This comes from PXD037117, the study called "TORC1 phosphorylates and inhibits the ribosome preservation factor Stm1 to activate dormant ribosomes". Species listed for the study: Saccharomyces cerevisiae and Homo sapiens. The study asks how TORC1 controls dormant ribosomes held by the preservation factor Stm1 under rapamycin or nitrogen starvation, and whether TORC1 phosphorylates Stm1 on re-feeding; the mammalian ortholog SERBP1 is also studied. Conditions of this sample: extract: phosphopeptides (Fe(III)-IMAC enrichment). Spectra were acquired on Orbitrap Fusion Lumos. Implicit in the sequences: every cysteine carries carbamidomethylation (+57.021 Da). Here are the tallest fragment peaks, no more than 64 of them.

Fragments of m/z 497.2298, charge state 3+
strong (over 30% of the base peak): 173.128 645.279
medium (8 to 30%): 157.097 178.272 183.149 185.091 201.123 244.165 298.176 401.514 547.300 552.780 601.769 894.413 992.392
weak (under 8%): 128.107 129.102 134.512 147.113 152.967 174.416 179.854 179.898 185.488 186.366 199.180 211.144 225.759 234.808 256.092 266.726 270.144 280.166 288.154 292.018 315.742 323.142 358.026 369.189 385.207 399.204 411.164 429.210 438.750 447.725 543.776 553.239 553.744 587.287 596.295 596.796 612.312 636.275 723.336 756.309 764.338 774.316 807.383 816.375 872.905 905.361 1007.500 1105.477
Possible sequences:
* SISPLSMEPHS(ph)PK (confidence 99%)
Modifications: phosphorylation on S11
Cleavages seen: 10 of 12
Stretches of unproven order: S1-I2, P9-H10
Ions assigned: 129.102 (y1-H2O); 147.113 (y1); 157.097 (y3-H3PO4++); 173.128 (a2); 183.149 (internal PL-CO); 185.091 (internal SP); 201.123 (b2); 211.144 (internal PL); 244.165 (y2); 270.144 (b3-H2O); 280.166 (internal ISP-H2O); 288.154 (b3); 298.176 (internal ISP); 323.142 (y5++); 385.207 (b4); 401.514 (y10+++); 411.164 (y3); 429.210 (internal PLSM); 547.300 (y5-H3PO4); 552.780 (y10-H3PO4++); 553.239 (y9++); 553.744 (y9++ isotope); 596.295 (y11-H3PO4++); 596.796 (y11-H3PO4++ isotope); 601.769 (y10++); 636.275 (y11-H2O++); 645.279 (y5); 756.309 (y6-H2O); 774.316 (y6); 807.383 (y7-H3PO4); 894.413 (y8-H3PO4); 905.361 (y7); 992.392 (y8); 1007.500 (y9-H3PO4); 1105.477 (y9)